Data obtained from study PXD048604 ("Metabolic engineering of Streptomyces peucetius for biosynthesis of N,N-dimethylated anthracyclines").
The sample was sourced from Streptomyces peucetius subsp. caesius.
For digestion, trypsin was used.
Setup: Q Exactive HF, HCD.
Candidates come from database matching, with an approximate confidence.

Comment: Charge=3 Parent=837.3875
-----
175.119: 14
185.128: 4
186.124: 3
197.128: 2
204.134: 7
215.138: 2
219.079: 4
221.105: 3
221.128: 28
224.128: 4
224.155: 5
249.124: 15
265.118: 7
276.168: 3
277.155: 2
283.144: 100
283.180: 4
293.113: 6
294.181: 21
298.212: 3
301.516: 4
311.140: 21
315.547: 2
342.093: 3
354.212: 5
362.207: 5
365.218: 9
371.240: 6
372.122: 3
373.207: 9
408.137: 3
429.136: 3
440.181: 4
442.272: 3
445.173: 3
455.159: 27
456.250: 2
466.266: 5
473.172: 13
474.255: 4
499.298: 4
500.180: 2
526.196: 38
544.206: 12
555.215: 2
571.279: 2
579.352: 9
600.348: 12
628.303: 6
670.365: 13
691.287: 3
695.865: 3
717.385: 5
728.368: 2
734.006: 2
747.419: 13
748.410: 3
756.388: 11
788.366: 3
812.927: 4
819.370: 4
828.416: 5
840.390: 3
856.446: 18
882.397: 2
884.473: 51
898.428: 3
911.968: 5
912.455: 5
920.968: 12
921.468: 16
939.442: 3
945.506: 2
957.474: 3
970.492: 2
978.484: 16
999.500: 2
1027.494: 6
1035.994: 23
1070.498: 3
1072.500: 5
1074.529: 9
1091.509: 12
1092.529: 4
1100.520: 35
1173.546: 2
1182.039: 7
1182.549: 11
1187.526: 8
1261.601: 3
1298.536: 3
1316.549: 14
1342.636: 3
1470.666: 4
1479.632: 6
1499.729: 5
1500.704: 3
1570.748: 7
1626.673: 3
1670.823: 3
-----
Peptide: FYEDDESIGDRLADHFTQPVR
Confidence in the match: fairly confident
PTMs: none; Theoretical neutral mass: 2509.1510 Da; Precursor error: -4.1 ppm; Share of listed intensity explained: 58%; Bond coverage: 16 of 20
Assignments:
m/z 175.119: y1 +R
m/z 371.240: y3 +PV
m/z 186.124: y3^2
m/z 499.298: y4 +Q
m/z 600.348: y5 +T
m/z 747.419: y6 +F
m/z 884.473: y7 +H
m/z 999.500: y8 +D
m/z 670.365: y11^2 +RLA
m/z 756.388: y13^2 +GD
m/z 812.927: y14^2 +I
m/z 856.446: y15^2 +S
m/z 920.968: y16^2 +E
m/z 978.484: y17^2 +D
m/z 1035.994: y18^2 +D
m/z 1100.520: y19^2 +E
m/z 1182.039: y20^2 +Y
m/z 788.366: y20^3
m/z 311.140: b2 +FY
m/z 440.181: b3 +E
m/z 354.212: y3-NH3
m/z 911.968: y16-H2O^2
m/z 912.455: y16-NH3^2
m/z 1091.509: y19-H2O^2
m/z 283.144: a2
m/z 185.128: int(LA)
m/z 197.128: int(PV)
m/z 221.128: int(FT-CO)
m/z 249.124: int(FT)
m/z 265.118: int(YE-CO)
m/z 293.113: int(YE)
m/z 408.137: int(YED)
m/z 921.468: y16^2 iso1
m/z 1182.549: y20^2 iso1